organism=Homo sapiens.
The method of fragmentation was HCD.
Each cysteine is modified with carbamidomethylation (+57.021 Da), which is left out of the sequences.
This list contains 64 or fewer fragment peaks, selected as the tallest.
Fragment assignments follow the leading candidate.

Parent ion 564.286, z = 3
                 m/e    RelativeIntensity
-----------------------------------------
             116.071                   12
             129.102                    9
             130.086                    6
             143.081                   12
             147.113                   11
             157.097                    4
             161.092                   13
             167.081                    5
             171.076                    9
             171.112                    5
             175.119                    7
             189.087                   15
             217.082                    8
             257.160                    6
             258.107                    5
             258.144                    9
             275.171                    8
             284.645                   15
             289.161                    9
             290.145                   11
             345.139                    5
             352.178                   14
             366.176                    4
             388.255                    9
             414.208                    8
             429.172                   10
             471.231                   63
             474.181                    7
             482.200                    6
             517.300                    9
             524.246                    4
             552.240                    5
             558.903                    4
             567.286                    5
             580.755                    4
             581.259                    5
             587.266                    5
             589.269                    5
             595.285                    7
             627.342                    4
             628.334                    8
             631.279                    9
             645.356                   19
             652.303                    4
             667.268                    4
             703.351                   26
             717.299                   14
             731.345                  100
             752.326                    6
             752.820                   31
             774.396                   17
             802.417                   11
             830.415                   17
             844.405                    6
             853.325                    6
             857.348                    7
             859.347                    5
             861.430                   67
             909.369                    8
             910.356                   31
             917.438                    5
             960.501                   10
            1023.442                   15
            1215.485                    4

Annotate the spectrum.
147.113  y(1) +K
275.171  y(2) +Q
388.255  y(3) +L
517.300  y(4) +E
645.356  y(5) +Q
774.396  y(6) +E
861.430  y(7) +S
960.501  y(8) +V
414.208  b(4)
471.231  b(5) +G
284.645  b(6)^2+ +P
731.345  b(7) +Y
366.176  b(7)^2+
830.415  b(8) +V
917.438  b(9) +S
652.303  b(12)^2+ +EQE
129.102  y(1)-H2O
130.086  y(1)-NH3
257.160  y(2)-H2O
258.144  y(2)-NH3
627.342  y(5)-H2O
628.334  y(5)-NH3
844.405  y(7)-NH3
703.351  a(7)
802.417  a(8)
189.087  internal-SE-CO
217.082  internal-SE
258.107  internal-EQ
345.139  internal-SEQ
474.181  internal-SEQE

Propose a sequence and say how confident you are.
{"RAGEGPYVSEQELQK": "99%"}